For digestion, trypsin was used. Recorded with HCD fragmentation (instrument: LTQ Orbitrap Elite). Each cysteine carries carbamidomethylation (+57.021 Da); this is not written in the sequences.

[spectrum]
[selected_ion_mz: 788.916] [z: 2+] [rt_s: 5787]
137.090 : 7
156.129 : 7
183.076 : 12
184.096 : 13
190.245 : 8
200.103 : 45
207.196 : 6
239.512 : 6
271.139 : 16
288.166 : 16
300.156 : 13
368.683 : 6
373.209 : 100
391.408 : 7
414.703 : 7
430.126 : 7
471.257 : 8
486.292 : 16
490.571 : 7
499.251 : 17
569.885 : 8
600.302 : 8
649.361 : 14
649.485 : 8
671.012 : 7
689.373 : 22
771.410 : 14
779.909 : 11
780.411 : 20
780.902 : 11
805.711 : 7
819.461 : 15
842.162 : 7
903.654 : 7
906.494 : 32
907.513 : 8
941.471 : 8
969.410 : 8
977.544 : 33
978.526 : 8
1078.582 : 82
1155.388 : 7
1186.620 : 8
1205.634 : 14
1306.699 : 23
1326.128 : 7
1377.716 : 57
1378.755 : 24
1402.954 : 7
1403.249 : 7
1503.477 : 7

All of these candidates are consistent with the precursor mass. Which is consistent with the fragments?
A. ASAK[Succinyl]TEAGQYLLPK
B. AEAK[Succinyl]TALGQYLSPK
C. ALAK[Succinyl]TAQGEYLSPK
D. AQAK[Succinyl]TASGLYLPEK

D - AQAK[Succinyl]TASGLYLPEK. Ion types: b and y; matched: 0 for A, 0 for B, 0 for C and 14 for D.

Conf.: confident
Peaks accounted for:
ion	m/z
b2-NH3	183.076
b2	200.103
b3	271.139
int(AK[Succinyl])	300.156
y3	373.209
a4	471.257
y4	486.292
b4	499.251
b5	600.302
y5	649.361
y12++	689.373
precursor-H2O++	779.909
precursor-NH3++	780.411
y7	819.461
y8	906.494
y9	977.544
y10	1078.582
b11-H2O	1186.620
y11	1306.699
y12	1377.716